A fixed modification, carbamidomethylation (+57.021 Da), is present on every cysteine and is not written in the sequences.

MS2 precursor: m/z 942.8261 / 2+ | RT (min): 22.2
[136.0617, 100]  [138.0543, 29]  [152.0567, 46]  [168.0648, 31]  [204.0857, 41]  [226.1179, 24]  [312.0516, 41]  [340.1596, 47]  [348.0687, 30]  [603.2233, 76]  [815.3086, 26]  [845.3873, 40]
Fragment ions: no assignments
Best candidate: T(+79.97)HTGERPYGCS(+79.97)DCGK - low; else T(+79.97)HT(+79.97)GERPYGCSDCGK - very low
The doubt is over which residue is modified.
Neutral mass: 1883.638 Da

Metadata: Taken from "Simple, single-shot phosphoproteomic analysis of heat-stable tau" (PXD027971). Species in the dataset: Macaca mulatta and Rattus norvegicus. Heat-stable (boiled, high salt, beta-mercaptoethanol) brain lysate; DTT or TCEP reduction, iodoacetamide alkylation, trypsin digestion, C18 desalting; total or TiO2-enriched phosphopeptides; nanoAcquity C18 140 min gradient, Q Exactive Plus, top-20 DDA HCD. Proteolytic enzyme: trypsin.